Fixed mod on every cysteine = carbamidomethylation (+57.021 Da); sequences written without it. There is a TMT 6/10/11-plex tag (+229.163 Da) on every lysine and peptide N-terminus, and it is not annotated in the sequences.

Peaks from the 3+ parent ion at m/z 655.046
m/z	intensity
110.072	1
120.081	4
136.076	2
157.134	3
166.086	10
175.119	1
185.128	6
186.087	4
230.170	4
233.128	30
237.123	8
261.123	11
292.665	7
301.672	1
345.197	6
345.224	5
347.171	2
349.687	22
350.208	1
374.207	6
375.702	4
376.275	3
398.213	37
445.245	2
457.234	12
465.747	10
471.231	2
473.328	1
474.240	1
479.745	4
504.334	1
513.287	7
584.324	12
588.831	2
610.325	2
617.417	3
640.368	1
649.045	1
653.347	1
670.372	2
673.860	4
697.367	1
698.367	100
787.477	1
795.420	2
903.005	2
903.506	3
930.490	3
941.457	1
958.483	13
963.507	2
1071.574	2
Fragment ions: Imm-H = 110.072, whole tag = 230.170, y1 = 376.275, y3 = 504.334, y9^2 = 588.831, y4 = 617.417, parent-H2O^3 = 649.045, y10^2 = 653.347, b10^2 = 673.860, b5 = 787.477
Sequence: TTLLEHTLADLGAK with a sodium ion in place of a proton (+21.982 Da) (unlocalised)
Confidence: 40%
Precursor neutral mass: 1962.116 Da

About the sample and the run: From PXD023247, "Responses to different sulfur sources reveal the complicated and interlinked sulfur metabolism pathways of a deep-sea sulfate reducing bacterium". The sample under study is from Oceanidesulfovibrio marinus. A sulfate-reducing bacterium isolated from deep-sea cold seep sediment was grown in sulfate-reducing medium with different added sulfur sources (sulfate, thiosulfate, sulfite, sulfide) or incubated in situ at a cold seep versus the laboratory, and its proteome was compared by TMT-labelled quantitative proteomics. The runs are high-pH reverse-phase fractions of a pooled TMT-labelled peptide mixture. Conditions of this sample: run type: fraction series; strain: CS1; material: cells. Cleaved with trypsin. Fragmentation: HCD; instrument: Q Exactive Plus.